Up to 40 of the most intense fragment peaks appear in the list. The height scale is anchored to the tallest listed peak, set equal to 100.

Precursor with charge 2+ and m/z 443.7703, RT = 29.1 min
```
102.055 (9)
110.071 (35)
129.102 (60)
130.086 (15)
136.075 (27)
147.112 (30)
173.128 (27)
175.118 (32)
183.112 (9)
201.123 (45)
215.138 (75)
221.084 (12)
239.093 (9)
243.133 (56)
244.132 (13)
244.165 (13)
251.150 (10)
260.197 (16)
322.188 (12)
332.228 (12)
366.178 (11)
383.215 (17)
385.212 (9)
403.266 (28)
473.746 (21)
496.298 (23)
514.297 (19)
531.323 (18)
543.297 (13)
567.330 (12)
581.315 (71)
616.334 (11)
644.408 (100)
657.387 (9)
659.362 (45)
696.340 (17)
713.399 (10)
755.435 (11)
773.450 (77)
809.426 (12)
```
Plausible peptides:
1. IELQAGKK [secure]
Modified residues: none; Elemental formula: C39H71N11O12; Mass error: -2.6 ppm; Intensity explained: 49%; Protein: Glucosidase 2 subunit beta (PRKCSH, P14314); Location: 160-167; Precursor neutral mass: 885.526 Da; Residues whose order the peaks leave open: G6-K7
Labelled peaks: 102.055 (immonium E) | 129.102 (y1-H2O) | 130.086 (y1-NH3) | 147.112 (y1) | 215.138 (a2) | 243.133 (b2) | 332.228 (y3) | 403.266 (y4) | 514.297 (y5-NH3) | 531.323 (y5) | 644.408 (y6) | 755.435 (y7-H2O) | 773.450 (y7)

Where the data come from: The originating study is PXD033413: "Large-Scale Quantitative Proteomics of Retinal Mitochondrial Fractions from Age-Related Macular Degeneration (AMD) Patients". Sampled organism(s): Homo sapiens. Experimental condition: material: retinal pigment epithelium, organelle-enriched fraction; clinical group: early AMD (Minnesota Grading System stage 2). Proteins were digested with trypsin. Source instrument: Orbitrap Fusion Lumos.